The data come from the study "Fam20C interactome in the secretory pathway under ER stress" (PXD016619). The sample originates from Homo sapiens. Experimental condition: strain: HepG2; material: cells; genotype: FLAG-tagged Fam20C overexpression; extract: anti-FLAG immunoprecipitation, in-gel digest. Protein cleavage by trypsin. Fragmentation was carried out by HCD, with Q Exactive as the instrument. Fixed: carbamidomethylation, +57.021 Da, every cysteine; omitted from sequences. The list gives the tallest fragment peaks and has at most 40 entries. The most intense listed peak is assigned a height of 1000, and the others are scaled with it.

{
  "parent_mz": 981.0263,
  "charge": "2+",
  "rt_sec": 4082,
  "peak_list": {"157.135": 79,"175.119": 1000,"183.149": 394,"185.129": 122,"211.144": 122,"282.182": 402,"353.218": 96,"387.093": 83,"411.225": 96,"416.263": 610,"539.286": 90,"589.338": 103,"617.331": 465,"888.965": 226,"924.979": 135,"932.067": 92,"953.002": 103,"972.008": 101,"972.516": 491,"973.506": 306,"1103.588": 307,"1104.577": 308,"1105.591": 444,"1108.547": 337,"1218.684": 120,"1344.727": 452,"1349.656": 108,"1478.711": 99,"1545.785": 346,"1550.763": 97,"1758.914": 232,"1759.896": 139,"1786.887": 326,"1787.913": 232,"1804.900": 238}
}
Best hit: IAPLAEGALPYNLAELQR and a sodium ion in place of a proton (+21.982 Da), position not fixed by the fragments
Match confidence: 40%
Ions assigned: 157.135 a2 | 175.119 y1 | 183.149 internal-PL-CO | 185.129 b2 | 211.144 internal-PL | 282.182 b3 | 353.218 internal-APLA | 416.263 y3 | 617.331 b6 | 888.965 y16^2+ | 972.516 p-NH3^2+ | 1103.588 y9 | 1344.727 y12 | 1478.711 y13-NH3 | 1545.785 b15 | 1758.914 y16-H2O | 1759.896 y16-NH3